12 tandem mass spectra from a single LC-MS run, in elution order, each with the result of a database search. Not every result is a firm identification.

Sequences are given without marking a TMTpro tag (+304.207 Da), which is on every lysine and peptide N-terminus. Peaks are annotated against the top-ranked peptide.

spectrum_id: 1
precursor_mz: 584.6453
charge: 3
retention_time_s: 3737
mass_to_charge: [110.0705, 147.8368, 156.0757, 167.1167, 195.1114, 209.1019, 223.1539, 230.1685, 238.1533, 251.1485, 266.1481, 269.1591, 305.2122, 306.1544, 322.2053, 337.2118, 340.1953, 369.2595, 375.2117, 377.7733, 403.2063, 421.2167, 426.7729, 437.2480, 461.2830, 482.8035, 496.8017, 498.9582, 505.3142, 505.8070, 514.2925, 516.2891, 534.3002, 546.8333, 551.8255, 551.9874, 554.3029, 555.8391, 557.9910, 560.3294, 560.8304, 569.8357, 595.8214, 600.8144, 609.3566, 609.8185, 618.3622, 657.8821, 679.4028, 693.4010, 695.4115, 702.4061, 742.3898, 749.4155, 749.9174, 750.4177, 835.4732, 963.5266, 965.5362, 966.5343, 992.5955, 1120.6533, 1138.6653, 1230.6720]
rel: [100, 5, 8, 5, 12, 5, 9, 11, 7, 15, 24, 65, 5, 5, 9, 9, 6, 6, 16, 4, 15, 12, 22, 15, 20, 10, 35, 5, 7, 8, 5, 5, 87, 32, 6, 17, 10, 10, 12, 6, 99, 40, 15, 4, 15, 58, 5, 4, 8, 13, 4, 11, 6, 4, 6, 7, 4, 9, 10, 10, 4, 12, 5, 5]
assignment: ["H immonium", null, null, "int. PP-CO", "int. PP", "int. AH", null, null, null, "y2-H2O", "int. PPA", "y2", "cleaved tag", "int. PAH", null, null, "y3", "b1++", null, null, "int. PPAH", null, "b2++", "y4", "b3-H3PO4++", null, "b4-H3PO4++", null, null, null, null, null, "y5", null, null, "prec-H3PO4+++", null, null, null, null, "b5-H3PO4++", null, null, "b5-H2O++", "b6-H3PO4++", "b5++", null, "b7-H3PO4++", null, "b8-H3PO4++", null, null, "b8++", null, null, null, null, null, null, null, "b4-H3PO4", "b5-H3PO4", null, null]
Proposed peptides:
* KDS[Phospho]AQPPAHL | 99%
Elemental formula: C62[13C]14H125N16[15N]4O24P

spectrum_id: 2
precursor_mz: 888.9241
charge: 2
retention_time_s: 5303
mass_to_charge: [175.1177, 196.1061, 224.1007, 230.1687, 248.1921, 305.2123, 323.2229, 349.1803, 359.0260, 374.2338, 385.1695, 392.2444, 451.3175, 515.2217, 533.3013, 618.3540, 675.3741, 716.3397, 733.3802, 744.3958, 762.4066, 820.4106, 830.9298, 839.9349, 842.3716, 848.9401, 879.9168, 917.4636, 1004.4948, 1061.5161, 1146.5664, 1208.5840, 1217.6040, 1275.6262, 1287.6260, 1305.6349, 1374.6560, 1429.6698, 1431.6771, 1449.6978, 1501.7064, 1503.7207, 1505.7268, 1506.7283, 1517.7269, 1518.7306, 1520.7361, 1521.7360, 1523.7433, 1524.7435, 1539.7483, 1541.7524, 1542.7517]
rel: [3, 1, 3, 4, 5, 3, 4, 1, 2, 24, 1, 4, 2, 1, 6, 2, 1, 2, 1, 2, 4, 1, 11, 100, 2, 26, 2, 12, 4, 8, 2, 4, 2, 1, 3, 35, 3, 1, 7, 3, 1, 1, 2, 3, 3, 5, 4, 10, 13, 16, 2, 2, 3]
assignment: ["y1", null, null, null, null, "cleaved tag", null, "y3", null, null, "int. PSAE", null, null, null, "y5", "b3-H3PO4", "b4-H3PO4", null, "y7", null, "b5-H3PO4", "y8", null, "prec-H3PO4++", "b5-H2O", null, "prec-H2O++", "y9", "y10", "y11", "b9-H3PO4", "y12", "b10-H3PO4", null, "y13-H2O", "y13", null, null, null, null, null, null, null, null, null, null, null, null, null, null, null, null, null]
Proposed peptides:
* S[Phospho]PFGSPSAEALSSR | 99%
Elemental formula: C67[13C]7H119N18[15N]2O28P

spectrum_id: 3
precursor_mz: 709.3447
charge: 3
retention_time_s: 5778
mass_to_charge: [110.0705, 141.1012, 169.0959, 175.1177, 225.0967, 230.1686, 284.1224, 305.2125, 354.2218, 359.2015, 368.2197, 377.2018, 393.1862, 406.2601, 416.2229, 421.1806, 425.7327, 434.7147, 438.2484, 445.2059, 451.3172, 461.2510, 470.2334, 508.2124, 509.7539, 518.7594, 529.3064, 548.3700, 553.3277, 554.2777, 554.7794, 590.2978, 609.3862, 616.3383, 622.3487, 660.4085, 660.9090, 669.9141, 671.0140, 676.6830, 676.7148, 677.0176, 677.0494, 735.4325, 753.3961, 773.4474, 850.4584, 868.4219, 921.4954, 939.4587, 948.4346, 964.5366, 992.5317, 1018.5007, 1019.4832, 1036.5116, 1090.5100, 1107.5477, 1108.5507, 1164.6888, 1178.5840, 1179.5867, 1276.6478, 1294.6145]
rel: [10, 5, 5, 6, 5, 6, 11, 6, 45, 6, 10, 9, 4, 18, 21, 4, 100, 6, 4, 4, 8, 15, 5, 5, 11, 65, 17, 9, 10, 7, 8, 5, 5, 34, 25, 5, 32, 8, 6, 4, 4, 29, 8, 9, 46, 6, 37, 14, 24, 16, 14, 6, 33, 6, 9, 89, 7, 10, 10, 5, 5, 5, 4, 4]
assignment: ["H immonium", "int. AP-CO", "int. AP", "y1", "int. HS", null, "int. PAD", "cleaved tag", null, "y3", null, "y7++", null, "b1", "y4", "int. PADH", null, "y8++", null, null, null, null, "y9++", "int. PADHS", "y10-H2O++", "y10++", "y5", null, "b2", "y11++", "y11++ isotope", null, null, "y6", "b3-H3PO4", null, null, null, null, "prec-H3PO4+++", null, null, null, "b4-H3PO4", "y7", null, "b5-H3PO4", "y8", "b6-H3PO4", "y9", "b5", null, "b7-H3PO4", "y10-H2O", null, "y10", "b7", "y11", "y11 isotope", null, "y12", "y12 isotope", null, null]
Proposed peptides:
* TFS[Phospho]LDAAPADHSLGPSR | 98%
Elemental formula: C83[13C]7H142N23[15N]2O32P

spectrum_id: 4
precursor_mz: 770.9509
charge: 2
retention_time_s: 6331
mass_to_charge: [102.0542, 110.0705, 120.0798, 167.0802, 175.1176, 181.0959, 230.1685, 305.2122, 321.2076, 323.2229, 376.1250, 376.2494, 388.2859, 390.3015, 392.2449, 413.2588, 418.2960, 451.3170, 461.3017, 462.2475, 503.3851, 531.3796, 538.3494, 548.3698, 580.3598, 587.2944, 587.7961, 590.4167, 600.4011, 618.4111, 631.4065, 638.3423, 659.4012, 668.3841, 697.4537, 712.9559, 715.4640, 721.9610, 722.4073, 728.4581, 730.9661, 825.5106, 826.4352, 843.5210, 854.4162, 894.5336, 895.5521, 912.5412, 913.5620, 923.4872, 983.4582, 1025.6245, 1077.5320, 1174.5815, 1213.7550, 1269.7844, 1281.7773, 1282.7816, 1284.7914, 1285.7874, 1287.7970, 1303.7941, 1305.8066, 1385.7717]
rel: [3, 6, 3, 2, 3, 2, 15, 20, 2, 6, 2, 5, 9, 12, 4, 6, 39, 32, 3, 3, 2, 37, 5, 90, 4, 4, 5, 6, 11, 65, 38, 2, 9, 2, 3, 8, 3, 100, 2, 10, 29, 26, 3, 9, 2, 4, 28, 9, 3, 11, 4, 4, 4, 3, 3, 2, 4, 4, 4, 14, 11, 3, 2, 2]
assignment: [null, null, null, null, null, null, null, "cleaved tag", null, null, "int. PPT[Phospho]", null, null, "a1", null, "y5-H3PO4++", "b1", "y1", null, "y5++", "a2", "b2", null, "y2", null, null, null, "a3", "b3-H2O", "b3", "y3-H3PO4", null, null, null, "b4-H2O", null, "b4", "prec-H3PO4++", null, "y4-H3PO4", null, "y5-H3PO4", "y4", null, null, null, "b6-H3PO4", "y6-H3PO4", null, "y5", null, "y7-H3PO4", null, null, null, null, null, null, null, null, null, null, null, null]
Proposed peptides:
* LLSPPT[Phospho]PK | 99%
Elemental formula: C56[13C]14H120N11[15N]4O20P

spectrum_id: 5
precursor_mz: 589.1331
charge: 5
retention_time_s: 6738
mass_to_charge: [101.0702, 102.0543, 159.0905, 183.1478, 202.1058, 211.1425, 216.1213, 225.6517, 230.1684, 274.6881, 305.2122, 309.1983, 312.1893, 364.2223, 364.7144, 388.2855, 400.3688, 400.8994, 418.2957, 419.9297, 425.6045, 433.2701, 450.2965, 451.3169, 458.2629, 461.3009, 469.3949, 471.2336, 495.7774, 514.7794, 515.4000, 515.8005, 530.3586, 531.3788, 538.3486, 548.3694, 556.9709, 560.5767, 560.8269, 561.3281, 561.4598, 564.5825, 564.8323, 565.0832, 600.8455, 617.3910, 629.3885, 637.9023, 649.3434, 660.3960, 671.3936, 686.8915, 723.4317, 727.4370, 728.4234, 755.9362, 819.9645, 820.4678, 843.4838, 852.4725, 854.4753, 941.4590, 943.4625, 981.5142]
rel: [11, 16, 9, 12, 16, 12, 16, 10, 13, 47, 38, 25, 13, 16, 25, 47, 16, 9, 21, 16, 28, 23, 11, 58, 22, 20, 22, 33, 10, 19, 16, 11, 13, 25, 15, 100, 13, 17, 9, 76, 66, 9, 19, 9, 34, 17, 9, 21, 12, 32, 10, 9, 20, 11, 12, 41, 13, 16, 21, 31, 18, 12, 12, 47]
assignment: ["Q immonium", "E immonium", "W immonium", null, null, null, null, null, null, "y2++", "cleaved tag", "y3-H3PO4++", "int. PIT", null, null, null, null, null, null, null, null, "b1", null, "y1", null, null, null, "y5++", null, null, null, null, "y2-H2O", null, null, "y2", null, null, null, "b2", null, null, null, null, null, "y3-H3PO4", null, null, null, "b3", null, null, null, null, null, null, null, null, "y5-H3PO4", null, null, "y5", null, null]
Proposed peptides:
* QQVPITPVSQWKPES[Phospho]PK | 80%

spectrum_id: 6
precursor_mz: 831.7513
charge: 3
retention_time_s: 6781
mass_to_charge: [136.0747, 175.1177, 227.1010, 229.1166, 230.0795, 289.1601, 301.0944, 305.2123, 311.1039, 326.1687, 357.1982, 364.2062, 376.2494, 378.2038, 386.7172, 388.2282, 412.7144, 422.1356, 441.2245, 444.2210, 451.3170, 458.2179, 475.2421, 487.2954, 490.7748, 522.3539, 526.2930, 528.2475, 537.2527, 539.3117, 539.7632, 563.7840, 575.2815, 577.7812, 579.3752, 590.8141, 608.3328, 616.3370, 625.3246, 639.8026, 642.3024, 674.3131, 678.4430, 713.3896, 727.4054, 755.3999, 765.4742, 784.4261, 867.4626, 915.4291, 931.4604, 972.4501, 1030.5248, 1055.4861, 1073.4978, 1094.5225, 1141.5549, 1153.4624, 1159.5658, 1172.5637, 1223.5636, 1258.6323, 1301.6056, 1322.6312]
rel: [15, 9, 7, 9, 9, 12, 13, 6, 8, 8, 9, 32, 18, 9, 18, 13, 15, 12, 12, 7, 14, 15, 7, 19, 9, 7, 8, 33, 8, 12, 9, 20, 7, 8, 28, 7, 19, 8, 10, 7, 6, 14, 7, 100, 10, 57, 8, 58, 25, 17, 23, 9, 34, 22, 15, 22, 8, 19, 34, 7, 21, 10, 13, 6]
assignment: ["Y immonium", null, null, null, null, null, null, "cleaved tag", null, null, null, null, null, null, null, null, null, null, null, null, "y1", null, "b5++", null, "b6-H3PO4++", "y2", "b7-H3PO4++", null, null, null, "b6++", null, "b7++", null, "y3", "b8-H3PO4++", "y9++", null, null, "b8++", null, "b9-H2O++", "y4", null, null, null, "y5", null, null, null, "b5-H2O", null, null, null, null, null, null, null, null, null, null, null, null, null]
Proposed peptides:
* HVS[Phospho]IQEAESYAESVGAK | 90%
Elemental formula: C93[13C]14H172N23[15N]4O38P

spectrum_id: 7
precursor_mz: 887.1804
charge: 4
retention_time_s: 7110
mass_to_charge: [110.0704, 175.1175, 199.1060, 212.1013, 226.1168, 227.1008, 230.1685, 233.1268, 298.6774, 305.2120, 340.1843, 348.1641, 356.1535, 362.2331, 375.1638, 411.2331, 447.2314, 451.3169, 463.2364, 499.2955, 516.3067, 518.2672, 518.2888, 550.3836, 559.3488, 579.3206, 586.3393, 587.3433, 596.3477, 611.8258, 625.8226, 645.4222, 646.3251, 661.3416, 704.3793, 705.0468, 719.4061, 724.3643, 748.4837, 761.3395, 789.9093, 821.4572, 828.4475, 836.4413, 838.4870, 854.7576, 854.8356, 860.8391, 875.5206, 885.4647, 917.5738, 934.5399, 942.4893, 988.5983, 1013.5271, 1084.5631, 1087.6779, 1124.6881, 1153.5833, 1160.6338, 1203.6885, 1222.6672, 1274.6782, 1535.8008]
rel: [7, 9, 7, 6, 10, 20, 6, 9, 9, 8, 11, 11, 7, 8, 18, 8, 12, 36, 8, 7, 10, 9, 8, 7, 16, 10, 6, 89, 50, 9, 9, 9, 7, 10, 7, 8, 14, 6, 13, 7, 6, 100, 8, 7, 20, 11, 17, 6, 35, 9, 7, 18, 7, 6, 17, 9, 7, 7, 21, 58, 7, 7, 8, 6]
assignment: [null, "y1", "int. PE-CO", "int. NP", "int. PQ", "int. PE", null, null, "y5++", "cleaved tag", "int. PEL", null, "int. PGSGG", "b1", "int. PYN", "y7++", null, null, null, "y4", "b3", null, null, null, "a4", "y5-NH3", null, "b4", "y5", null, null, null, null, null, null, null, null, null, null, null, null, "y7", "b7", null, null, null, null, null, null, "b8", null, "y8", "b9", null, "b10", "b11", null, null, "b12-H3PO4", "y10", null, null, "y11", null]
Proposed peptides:
* GPGAPGSGGAAS[Phospho]PASGLGYDPYNPELPQPPVQR | 95%
Elemental formula: C147[13C]7H235N40[15N]2O52P

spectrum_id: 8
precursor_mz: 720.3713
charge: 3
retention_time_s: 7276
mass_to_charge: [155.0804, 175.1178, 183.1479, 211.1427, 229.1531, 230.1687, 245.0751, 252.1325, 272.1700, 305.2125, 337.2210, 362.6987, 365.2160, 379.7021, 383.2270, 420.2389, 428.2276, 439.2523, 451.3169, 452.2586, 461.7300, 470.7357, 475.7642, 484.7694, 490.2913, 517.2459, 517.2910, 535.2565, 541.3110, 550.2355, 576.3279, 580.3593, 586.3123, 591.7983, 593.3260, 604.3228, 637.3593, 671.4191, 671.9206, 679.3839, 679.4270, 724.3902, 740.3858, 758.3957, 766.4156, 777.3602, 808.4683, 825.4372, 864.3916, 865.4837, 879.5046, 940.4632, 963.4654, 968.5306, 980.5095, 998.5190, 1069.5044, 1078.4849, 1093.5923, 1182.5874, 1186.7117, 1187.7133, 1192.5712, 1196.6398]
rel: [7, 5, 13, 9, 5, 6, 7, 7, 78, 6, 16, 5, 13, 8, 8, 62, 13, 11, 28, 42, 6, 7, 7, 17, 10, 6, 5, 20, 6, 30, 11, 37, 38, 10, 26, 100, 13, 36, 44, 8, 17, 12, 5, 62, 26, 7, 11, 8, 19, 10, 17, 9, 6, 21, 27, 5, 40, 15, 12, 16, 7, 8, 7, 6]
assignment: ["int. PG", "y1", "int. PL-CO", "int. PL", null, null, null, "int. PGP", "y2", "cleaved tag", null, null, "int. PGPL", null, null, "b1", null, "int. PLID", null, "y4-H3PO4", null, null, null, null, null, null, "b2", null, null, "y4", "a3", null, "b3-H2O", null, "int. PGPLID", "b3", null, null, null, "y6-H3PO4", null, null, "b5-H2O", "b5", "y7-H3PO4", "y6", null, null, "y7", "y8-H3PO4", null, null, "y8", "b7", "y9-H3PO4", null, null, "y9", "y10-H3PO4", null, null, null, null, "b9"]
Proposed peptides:
* DPSPGPLIDVSNIPT[Phospho]PR | 98%
Elemental formula: C86[13C]7H153N22[15N]2O32P

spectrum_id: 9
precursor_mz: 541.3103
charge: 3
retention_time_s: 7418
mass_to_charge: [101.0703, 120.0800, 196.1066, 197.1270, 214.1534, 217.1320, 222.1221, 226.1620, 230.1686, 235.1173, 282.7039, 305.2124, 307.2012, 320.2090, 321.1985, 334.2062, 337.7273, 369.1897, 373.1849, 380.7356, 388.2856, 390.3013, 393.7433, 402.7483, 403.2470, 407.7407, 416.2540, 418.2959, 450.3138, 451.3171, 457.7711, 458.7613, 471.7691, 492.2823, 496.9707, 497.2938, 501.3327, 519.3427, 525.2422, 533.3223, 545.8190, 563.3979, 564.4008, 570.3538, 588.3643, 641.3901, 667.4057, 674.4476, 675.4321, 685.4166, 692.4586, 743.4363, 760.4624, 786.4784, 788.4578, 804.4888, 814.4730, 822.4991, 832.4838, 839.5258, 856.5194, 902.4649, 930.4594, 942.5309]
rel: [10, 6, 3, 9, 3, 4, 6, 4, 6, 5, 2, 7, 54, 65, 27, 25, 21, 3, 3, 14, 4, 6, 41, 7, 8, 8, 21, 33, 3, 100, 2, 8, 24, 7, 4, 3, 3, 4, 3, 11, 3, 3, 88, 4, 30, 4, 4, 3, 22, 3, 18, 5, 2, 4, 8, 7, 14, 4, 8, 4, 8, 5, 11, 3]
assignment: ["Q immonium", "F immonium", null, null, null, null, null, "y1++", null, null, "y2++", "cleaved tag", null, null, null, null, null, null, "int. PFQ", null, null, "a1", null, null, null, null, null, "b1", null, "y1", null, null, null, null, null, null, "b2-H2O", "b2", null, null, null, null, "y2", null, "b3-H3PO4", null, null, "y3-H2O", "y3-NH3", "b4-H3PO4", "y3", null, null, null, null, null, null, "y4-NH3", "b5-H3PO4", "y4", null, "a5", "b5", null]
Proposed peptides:
* ITS[Phospho]PFQLK | 98%
Elemental formula: C60[13C]14H123N12[15N]4O21P

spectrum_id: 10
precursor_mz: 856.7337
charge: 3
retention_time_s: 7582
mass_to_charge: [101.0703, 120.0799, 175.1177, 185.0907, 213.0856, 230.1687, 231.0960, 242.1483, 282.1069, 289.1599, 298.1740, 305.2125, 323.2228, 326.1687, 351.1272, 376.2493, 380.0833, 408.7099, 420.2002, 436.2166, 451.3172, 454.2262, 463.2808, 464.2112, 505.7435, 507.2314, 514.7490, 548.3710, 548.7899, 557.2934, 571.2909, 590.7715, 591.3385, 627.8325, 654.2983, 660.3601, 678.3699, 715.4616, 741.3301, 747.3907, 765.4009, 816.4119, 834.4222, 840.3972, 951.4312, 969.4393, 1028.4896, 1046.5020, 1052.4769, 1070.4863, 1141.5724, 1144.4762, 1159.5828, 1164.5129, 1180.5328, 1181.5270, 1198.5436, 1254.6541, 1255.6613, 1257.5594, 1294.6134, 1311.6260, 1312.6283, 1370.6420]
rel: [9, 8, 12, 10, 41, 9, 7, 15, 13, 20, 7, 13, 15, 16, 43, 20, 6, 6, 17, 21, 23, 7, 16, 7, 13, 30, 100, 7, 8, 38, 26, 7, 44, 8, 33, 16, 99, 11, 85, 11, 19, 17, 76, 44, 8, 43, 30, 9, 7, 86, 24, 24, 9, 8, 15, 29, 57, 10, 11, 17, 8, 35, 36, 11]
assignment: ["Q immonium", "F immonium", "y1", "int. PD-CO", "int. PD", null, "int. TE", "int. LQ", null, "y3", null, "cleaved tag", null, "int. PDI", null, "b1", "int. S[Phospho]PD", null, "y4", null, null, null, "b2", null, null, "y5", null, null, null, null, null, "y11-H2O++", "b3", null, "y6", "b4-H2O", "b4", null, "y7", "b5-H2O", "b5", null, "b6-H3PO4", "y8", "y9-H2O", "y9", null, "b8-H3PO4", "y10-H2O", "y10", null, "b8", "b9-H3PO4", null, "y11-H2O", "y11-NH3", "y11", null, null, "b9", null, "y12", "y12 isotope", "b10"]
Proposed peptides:
* ASQSSS[Phospho]PDILQTEVSFSMGGR | 98%
Elemental formula: C98[13C]7H172N27[15N]2O41PS

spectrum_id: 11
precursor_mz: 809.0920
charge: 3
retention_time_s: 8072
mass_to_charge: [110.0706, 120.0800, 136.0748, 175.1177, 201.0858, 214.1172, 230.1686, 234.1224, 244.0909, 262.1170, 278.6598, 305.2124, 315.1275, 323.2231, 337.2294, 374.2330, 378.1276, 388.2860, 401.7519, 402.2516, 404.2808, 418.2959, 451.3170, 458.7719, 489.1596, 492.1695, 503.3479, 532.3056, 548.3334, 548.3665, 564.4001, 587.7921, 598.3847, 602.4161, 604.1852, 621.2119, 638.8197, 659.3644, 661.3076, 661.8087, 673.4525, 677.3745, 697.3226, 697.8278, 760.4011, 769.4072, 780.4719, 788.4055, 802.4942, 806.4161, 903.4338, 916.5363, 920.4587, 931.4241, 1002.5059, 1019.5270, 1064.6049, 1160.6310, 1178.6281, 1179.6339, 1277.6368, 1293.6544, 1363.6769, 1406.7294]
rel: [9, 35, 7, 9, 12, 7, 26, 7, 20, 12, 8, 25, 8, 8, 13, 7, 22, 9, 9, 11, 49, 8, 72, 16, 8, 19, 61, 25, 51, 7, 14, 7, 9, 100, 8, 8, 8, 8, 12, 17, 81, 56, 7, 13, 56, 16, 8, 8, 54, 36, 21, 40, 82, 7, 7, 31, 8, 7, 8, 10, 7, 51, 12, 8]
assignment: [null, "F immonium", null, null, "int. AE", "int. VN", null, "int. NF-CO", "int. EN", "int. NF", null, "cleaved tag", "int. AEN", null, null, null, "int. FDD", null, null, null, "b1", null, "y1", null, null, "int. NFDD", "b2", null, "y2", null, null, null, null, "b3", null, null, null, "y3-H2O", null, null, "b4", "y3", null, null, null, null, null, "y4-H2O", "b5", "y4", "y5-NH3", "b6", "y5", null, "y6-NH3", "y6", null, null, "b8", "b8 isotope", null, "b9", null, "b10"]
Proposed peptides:
* VVVAENFDDIVNEED[Dehydrated]K | 90%
Elemental formula: C95[13C]14H171N21[15N]4O36

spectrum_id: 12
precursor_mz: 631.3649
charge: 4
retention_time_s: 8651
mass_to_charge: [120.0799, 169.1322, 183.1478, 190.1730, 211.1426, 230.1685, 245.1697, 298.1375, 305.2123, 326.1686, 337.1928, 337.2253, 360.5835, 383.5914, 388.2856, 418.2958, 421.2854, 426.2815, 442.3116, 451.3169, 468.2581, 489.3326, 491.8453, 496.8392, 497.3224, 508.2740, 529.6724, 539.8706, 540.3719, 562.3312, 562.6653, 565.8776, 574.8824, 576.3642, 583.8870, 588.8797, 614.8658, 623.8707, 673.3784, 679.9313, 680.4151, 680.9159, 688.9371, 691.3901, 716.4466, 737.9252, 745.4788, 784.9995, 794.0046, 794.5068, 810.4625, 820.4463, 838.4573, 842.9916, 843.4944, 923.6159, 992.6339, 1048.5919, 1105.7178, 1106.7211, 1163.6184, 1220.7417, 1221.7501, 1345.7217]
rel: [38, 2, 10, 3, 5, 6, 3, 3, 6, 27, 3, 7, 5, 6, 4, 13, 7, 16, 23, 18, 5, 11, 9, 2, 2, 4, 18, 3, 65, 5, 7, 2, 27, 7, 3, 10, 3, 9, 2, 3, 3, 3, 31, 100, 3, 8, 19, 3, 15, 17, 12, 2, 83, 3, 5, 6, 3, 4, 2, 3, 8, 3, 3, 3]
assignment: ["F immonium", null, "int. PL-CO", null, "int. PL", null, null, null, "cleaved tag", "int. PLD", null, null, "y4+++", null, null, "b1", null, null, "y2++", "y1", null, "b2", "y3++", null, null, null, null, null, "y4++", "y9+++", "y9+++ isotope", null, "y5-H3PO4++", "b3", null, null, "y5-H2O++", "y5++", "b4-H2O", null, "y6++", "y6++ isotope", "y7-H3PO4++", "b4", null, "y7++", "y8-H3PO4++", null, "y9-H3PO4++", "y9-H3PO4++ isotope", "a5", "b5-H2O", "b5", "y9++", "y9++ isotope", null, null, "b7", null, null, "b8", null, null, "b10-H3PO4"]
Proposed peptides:
* LASDFPLDLS[Phospho]PVKK | 99%
Elemental formula: C95[13C]21H192N19[15N]6O33P

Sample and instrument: Sample conditions: fraction: 7. Enzyme: trypsin. The technique used to fragment the peptides was HCD.